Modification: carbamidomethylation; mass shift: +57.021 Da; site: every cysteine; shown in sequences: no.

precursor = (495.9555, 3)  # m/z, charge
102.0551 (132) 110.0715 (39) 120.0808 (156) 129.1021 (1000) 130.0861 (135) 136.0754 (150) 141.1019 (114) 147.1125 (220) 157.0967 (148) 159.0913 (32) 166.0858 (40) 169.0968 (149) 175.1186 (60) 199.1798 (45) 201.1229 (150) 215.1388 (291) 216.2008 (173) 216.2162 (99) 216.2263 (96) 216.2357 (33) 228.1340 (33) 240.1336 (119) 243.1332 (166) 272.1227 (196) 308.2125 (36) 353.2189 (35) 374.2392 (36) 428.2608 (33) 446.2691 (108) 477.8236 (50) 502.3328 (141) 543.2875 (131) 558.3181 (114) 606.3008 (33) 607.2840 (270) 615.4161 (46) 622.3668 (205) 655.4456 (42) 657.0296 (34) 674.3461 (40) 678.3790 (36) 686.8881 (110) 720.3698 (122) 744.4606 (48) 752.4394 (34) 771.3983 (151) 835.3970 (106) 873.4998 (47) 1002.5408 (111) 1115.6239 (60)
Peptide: LEKLEEEIKNIK
Probability: 99%
Other possibilities: none close
Formula: C66H116N16O22; Matched intensity: 50%; Cleavages seen: 10 of 11; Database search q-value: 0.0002; Protein match: C4-type zinc ribbon domain-containing protein (NAMH_1454, B9L658); Protein positions: 46-57; Measured neutral mass: 1484.845 Da
Assigned peaks:
imm E	102.0551
y1-H2O	129.1021
y1-NH3	130.0861
y1	147.1125
a2	215.1388
b2	243.1332
y5(2+)	308.2125
b3-H2O	353.2189
y3	374.2392
y4	502.3328
y9(2+)	558.3181
y5	615.4161
y10(2+)	622.3668
y11-NH3(2+)	678.3790
y11(2+)	686.8881
y6	744.4606
y7	873.4998
y8	1002.5408
y9	1115.6239

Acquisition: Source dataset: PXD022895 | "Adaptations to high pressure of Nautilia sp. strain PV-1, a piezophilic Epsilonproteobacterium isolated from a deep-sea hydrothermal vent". Biological source: Nautilia sp. PV-1. Recorded for this sample: strain: PV-1; material: cells; genome: NZ_CP026530. Protease for the digest: trypsin. What were the spectra measured on? Q Exactive HF.